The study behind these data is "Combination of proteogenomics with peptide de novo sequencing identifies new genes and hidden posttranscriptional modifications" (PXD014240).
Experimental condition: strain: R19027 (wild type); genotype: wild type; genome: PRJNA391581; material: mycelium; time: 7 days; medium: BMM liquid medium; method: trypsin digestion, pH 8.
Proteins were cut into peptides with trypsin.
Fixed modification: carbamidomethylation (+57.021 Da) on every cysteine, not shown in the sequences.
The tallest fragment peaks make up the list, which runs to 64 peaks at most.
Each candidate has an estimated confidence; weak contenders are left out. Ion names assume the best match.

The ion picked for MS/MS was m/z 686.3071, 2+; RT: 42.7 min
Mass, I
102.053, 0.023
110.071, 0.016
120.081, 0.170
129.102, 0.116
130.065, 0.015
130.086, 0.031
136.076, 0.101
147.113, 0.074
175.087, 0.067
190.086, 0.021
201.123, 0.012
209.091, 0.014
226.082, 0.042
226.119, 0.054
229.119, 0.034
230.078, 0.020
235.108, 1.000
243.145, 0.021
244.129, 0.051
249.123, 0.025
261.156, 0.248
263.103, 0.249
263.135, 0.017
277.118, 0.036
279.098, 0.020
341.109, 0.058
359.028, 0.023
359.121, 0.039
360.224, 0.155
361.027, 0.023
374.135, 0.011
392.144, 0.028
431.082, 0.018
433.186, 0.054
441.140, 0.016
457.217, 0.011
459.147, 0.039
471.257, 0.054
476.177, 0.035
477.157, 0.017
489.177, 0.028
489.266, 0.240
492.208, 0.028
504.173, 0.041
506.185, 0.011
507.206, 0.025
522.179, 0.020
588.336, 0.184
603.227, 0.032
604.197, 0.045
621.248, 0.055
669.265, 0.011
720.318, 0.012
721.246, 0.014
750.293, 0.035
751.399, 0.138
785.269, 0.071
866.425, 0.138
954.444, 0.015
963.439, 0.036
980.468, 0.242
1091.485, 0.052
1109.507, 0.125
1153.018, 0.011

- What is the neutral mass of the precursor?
  Result 1370.600 Da; calc: (m/z − 1.00728) × 2.

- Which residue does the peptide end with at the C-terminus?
  It is lysine (K).

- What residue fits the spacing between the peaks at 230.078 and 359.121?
  Measured gap 129.043 versus residue mass 129.043: a match to glutamate (E).

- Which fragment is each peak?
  [(588.34, "y5"), (120.08, "imm(F)"), (129.10, "y1-H2O"), (136.08, "imm(Y)"), (147.11, "y1"), (341.11, "b3-H2O"), (504.17, "b4-H2O"), (359.12, "b3"), (130.09, "y1-NH3"), (522.18, "b4"), (230.08, "b2"), (201.12, "y2-NH3")]

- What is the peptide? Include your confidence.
  DNEYFDQELAK
ID confidence: 0.98
Close rivals: none found

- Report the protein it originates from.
  Aminomethyltransferase (SMACR_04291, A0A8S9A1M3), residues 196 to 206.

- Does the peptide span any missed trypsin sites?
  The peptide contains none.

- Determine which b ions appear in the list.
  b2, b3 and b4.

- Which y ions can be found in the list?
  y1 and y5.